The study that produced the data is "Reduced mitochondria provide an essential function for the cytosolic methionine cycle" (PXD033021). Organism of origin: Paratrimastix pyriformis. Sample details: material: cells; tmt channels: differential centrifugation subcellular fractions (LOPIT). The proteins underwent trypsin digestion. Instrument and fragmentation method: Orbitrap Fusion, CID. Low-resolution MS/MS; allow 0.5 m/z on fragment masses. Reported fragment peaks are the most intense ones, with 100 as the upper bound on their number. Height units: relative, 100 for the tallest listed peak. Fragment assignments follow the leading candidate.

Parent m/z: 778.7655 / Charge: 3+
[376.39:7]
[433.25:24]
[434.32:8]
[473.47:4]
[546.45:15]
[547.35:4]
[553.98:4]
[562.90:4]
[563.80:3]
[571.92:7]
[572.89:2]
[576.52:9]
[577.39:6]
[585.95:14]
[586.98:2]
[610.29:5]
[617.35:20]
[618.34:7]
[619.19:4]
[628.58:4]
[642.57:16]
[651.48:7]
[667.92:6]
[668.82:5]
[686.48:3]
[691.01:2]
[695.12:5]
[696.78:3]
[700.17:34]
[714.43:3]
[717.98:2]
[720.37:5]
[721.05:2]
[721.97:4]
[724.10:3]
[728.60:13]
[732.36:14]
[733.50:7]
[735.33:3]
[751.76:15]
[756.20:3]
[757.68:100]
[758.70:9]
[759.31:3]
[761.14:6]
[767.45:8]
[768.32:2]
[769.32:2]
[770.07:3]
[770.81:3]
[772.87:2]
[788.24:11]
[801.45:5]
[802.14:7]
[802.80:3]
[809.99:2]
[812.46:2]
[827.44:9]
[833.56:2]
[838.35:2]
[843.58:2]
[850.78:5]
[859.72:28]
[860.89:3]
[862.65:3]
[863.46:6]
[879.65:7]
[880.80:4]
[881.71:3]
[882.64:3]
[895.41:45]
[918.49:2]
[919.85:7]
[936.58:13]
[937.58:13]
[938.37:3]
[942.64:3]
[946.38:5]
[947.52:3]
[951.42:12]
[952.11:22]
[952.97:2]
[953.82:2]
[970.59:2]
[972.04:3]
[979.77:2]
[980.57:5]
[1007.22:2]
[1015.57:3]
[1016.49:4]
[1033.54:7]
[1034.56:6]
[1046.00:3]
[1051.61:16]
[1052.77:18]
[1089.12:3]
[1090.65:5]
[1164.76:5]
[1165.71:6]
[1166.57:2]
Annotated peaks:
- y1, 376.39
- y2, 433.25
- y2 13C, 434.32
- y3, 546.45
- y3 13C, 547.35
- b8^2+, 585.95
- y4, 617.35
- y4 13C, 618.34
- b9^2+ or y10-H2O^2+, 642.57
- b10^2+, 700.17
- b4, 720.37
- b11^2+, 728.60
- y5, 732.36
- y5 13C, 733.50
- y12^2+, 751.76
- b5, 833.56
- b13^2+, 859.72
- y6, 879.65
- y6 13C, 880.80
- b14^2+, 895.41
- y7, 936.58
- b15^2+, 951.42
- y8, 1051.61
- y9, 1164.76
First choice: (tmt)-TLM(ox)ELLSHLDGFDALGK(tmt) (firm)
Modifications: a TMT 6/10/11-plex tag on the N-terminus, oxidation on M3 and a TMT 6/10/11-plex tag on K17; Error: +1.7 ppm; Matched intensity: 43%; Bonds covered: 11 of 16; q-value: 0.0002; From protein: 26S proteasome regulatory subunit S10B B (PAPYR_4116, A0ABQ8UMN2); Position in protein: 256-272; Species: Paratrimastix pyriformis; Precursor neutral mass: 2333.275 Da